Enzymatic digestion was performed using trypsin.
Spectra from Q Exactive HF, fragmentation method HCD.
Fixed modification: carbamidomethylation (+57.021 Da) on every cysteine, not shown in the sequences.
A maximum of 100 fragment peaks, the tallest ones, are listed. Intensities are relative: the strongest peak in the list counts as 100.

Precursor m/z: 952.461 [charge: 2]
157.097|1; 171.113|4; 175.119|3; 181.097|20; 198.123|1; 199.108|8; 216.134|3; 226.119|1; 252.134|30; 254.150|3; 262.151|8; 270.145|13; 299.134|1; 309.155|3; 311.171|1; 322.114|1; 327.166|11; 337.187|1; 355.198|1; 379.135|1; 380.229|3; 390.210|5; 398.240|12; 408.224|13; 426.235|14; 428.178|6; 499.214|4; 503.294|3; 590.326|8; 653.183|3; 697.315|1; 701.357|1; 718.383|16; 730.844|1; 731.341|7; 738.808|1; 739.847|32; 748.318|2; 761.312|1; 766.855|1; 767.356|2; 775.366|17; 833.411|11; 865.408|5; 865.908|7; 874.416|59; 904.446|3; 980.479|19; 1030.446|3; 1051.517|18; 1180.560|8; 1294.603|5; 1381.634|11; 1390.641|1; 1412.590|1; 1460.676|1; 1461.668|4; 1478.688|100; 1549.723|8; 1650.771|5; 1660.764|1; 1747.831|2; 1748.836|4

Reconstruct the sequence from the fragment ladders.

Charge 2+ and m/z 952.461 put the neutral mass of the precursor at 1902.907 Da.

Beginning at water plus a proton (19.018), read the y ions from the C-terminus:
y1 175.119: +156.101 = R
y2 262.151: +87.032 = S
y3 390.210: +128.059 = Q
y4 503.294: +113.084 = L/I
y5 590.326: +87.032 = S
y6 718.383: +128.057 = Q
y7 833.411: +115.028 = D
y8 980.479: +147.068 = F
y9 1051.517: +71.038 = A
y10 1180.560: +129.043 = E
y11 1294.603: +114.043 = N
y12 1381.634: +87.031 = S
y13 1478.688: +97.054 = P
y14 1549.723: +71.035 = A
y15 1650.771: +101.048 = T
y16 1747.831: +97.060 = P
Step from the final y ion to the whole peptide (MH+): 156.08 = perhaps R, or G + V (order unknown)

Reading the b ions from the N-terminus, with a proton (1.007) as the start:
b(n) 157.097: +156.090 = perhaps R, or G + V (order unknown)
b(n) 254.150: +97.053 = P
b(n) 355.198: +101.048 = T
b(n) 426.235: +71.037 = A

From these steps alone: [156.090]PTAPSNEAFDQSLQSR. L is written for L/I.

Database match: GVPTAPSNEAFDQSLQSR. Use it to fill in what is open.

GV weighs 156.090, for the gap of 156.090.
Whole peptide: calculated 1902.907 Da, measured 1902.907.

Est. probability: 0.99
Peak assignments: 157.097 b2; 171.113 int(PT-CO); 175.119 y1; 181.097 int(PT-H2O); 199.108 int(PT); 252.134 int(PTA-H2O); 254.150 b3; 262.151 y2; 270.145 int(PTA); 299.134 int(PSN); 337.187 b4-H2O; 355.198 b4; 390.210 y3; 398.240 a5; 408.224 b5-H2O; 426.235 b5; 428.178 int(PSNE); 499.214 int(PSNEA); 503.294 y4; 590.326 y5; 701.357 y6-NH3; 718.383 y6; 730.844 y13-H2O++; 731.341 y13-NH3++; 739.847 y13++; 766.855 y14-NH3++; 767.356 y14-NH3++ iso1; 775.366 y14++; 833.411 y7; 865.408 y16-H2O++; 865.908 y16-NH3++; 874.416 y16++; 980.479 y8; 1051.517 y9; 1180.560 y10; 1294.603 y11; 1381.634 y12; 1460.676 y13-H2O; 1461.668 y13-NH3; 1478.688 y13; 1549.723 y14; 1650.771 y15; 1747.831 y16; 1748.836 y16 iso1